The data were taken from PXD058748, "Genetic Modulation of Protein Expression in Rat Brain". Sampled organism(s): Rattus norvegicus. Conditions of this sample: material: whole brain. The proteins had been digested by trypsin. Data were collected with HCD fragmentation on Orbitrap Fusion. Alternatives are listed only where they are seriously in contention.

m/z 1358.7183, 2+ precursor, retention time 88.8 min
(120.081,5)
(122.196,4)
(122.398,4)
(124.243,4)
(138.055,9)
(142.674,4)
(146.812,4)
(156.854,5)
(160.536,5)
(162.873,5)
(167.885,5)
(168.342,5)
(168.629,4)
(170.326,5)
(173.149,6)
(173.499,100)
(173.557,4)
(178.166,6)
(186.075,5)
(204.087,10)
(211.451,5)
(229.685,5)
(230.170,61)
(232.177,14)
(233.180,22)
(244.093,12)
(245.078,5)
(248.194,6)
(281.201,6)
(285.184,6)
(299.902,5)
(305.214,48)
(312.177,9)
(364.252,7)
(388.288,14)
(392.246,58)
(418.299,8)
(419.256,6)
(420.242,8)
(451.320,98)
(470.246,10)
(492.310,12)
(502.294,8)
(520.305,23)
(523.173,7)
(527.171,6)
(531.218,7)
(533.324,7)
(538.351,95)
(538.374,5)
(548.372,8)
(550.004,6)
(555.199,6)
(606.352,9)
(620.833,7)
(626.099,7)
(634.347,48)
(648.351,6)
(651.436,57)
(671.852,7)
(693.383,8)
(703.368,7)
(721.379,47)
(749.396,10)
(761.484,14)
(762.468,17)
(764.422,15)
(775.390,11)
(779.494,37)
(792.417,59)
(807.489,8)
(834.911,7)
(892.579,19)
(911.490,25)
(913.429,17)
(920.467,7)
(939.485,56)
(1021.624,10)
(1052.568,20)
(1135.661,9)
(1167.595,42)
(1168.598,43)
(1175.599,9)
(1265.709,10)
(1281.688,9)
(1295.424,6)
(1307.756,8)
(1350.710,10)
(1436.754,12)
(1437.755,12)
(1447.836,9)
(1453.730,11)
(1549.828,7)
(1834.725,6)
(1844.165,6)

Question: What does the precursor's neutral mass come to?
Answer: The neutral mass is 2715.422 Da, from (m/z − 1.00728) × 2.

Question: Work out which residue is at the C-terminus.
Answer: K (lysine).

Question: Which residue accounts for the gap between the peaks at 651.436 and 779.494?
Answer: Gap: 128.058 | Match: glutamine (Q) | Residue mass: 128.059

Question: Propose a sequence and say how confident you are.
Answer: (+304.21)-SQNSAFLDLGDENEIQLSK(+304.21)
ID confidence: 99%

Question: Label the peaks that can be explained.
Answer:
y1+	451.320
y2+	538.351
y3+	651.436
y4+	779.494
y5+	892.579
y6+	1021.624
y7+	1135.661
y10+	1436.754
y11+	1549.828
b1+	392.246
b2+	520.305
b3+	634.347
b4+	721.379
b5+	792.417
b6+	939.485
b7+	1052.568
b8+	1167.595
y4-H2O+	761.484
y4-NH3+	762.468
b2-H2O+	502.294
b4-H2O+	703.368
b5-NH3+	775.390
a1+	364.252
a2+	492.310
a3+	606.352
a4+	693.383
a5+	764.422
a6+	911.490
internal EN	244.093
internal DE	245.078
F immonium	120.081
intact tag	305.214
b8+ isotope	1168.598
y10+ isotope	1437.755

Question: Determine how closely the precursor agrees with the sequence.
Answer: Compared with the calculated m/z (1358.7179), the error amounts to +0.3 ppm.